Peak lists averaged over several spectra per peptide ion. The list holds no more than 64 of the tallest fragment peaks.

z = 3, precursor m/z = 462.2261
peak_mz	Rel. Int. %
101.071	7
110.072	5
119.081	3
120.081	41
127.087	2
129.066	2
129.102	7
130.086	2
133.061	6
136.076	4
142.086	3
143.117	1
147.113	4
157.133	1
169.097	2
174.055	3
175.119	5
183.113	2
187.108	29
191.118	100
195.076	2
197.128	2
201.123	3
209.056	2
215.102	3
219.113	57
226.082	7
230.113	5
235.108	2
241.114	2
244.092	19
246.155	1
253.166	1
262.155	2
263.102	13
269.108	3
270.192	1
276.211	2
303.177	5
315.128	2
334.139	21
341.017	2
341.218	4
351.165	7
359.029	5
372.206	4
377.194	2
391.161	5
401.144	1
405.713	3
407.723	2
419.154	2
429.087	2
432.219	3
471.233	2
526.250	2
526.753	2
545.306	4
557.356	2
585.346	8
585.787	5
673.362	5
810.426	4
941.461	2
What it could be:
1) DVTQMHQLEGAR, probability 99%
Mods: none; Molecular formula: C56H93N19O20S; Monoisotopic mass: 1383.6565 Da; Matched intensity: 18%; Taxon: Escherichia coli; Order not shown by the fragments: D1-V2, T3-Q4
Peak labels: 187.108 is a2+, 101.071 is imm(Q), 585.787 is y10++, 175.119 is y1+, 110.072 is imm(H), 303.177 is y3+, 673.362 is y6+, 545.306 is y5+, 810.426 is y7+, 215.102 is b2+, 405.713 is y7++, 432.219 is y4+, 941.461 is y8+, 526.753 is y9-NH3++, 471.233 is y8++, 246.155 is y2+

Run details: This one is from Escherichia coli. Frag. method: HCD.